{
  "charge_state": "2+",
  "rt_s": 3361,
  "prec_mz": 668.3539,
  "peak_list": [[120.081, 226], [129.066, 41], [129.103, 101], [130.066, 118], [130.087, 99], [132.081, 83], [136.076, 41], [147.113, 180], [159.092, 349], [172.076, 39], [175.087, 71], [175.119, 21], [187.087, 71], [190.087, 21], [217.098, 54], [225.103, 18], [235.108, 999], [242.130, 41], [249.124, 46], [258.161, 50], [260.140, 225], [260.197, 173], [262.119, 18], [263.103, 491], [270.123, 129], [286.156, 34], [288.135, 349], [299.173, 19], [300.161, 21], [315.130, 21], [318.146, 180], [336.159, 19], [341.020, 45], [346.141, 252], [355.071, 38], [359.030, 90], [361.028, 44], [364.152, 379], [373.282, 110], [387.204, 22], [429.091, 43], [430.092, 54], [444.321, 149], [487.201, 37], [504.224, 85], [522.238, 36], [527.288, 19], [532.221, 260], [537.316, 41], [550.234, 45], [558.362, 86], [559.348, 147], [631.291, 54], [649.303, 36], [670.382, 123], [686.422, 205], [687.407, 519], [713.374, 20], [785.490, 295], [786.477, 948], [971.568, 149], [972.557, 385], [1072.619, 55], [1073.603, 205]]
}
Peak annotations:
ion	m/z
y1	147.113
y2	260.197
y3	373.282
y4	444.321
y5	559.348
y6	687.407
y7	786.477
y8	972.557
y9	1073.603
b2	263.103
b3	364.152
b4	550.234
b5	649.303
y1-H2O	129.103
y1-NH3	130.087
y6-NH3	670.382
b3-H2O	346.141
b4-H2O	532.221
b5-H2O	631.291
a2	235.108
a3	336.159
a4	522.238
int. FT	249.124
int. WV-CO	258.161
int. TW-CO	260.140
int. TW-H2O	270.123
int. WV	286.156
int. TW	288.135
int. QN(deam)A	315.130
int. TWV	387.204
immonium F	120.081
immonium W	159.092
Putative peptide: DFTWVQN(deam)ALLK (prob. 90%); or DFTWVQ(deam)NALLK (prob. 10%)
Monoisotopic mass: 1334.6871 Da
Intensity explained: 77%
Bonds covered: 9 of 10
Protein: Toll-like receptor 5 (TLR5, O60602)
Location: 703-713
Order not shown by the fragments: D1-F2

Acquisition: The origin of the sample is Homo sapiens. The enzyme used for digestion was trypsin. Note that fragmentation was by HCD.